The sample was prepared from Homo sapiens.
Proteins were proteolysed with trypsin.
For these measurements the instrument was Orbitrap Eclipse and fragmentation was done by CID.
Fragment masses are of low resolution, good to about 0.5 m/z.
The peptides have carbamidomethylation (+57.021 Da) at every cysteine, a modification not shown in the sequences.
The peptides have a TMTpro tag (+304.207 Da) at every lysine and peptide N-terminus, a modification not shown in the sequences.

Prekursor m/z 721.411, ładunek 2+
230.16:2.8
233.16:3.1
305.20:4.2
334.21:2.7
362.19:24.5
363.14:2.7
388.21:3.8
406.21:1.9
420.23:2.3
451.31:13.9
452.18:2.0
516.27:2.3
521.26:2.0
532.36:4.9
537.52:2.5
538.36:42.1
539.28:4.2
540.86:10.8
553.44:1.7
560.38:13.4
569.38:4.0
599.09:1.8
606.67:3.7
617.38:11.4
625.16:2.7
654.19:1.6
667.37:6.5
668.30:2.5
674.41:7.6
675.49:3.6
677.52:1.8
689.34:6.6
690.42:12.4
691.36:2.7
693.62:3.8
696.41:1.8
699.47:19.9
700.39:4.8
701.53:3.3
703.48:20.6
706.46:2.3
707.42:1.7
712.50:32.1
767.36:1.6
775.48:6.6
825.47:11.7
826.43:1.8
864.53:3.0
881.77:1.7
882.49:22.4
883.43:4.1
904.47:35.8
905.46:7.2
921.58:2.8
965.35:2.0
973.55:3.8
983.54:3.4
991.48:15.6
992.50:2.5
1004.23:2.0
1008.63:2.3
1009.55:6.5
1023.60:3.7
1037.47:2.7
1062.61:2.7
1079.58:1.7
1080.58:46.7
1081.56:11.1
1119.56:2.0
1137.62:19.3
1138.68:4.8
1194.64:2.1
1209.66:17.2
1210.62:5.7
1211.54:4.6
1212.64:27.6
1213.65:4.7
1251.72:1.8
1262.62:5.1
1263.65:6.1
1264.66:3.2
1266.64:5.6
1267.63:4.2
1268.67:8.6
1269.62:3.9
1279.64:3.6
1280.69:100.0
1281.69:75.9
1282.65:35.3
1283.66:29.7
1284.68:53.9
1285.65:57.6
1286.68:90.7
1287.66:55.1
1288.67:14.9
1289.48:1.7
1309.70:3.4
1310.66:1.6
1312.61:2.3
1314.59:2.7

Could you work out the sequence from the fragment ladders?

Neutral mass 1440.807 Da (precursor m/z 721.411, 2+).

y series, read from the C-terminus, starting from water plus a proton (19.018):
y1 451.31: +432.29 = K(+304.21)
y2 538.36: +87.05 = S
y3 667.37: +129.01 = E
y5 825.47: +158.10 = a mass that would fit A + S, or G + T
y6 882.49: +57.02 = G
y7 983.54: +101.05 = T
y8 1080.58: +97.04 = P
End of the y ladder to MH+: 361.23 = G with the terminal +304.21

b series, reading in from the N-terminus, initial value a proton (1.007):
b1 362.19: +361.18 = G with the terminal +304.21
b3 560.38: +198.19 = a mass that would fit P + T, or V + V
b4 617.38: +57.00 = G
b6 775.48: +158.10 = a mass that would fit A + S, or G + T
b7 904.47: +128.99 = E
b8 991.48: +87.01 = S
Between the last b ion and the whole peptide (MH+ - H2O): 432.32 = K(+304.21)

The steps fix GPTG{158.10}ESK, where a mass stands for residues that they leave open.

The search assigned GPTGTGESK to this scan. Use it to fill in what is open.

Gap 158.10 -> TG (158.069)
Total: 1440.807 Da calculated, 1440.807 Da from the precursor.

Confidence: 99%
Ions assigned:
1080.58	y8
538.36	y2
904.47	b7
712.50	parent-H2O(2+)
362.19	b1
882.49	y6
991.48	b8
451.31	y1
560.38	b3
690.42	a5
825.47	y5
617.38	b4
1081.56	y8 M+1
540.86	y8(2+)
905.46	b7 M+1
775.48	b6
667.37	y3
532.36	a3
539.28	y2 M+1
883.43	y6 M+1
973.55	b8-H2O
983.54	y7
864.53	y6-H2O
334.21	a1
363.14	b1 M+1
1062.61	y8-H2O
668.30	y3 M+1
992.50	b8 M+1
706.46	y4-H2O
521.26	y2-NH3
452.18	y1 M+1
826.43	y5 M+1